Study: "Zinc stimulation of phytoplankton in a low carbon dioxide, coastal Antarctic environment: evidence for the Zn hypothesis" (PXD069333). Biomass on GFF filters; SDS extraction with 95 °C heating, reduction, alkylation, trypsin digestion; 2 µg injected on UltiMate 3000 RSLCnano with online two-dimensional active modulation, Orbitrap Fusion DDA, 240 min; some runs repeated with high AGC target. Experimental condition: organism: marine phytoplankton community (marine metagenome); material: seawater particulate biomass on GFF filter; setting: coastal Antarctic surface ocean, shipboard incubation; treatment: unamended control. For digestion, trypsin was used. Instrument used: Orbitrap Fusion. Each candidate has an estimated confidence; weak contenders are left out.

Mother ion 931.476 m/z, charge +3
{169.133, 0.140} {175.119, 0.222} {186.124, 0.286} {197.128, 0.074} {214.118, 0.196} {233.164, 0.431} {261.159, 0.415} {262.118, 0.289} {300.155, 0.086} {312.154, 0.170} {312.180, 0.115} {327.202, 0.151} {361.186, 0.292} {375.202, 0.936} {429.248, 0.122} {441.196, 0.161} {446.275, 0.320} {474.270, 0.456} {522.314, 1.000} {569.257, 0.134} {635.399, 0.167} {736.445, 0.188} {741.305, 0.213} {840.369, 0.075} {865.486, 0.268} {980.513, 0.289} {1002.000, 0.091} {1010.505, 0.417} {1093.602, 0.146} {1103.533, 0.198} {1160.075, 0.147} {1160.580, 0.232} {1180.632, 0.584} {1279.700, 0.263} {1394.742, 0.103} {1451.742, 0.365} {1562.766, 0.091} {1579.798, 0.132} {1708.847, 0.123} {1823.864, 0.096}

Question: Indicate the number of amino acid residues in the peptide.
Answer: Number of residues: 25.

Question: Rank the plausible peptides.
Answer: IFNVIGEPVDEQGDVSLDETLPIHR, probability 99%

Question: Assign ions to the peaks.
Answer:
* 522.31 = y4
* 375.20 = b3
* 1180.63 = y10
* 474.27 = b4
* 233.16 = a2
* 1010.51 = y18++
* 261.16 = b2
* 1451.74 = y13
* 446.28 = a4
* 361.19 = FNV internal
* 262.12 = FN internal
* 980.51 = y8
* 186.12 = NV-CO internal
* 865.49 = y7
* 1279.70 = y11
* 1160.58 = y21++ iso1
* 175.12 = y1
* 1103.53 = y20++
* 214.12 = NV internal
* 736.45 = y6
* 312.15 = PVD internal
* 635.40 = y5
* 441.20 = EPVD internal
* 327.20 = NVI internal
* 1160.08 = y21++
* 1093.60 = y9
* 169.13 = PV-CO internal
* 569.26 = PVDEQ internal
* 1579.80 = y14
* 1708.85 = y15
* 312.18 = y2
* 1823.86 = y16
* 1562.77 = y14-NH3
* 300.16 = IGE internal
* 197.13 = PV internal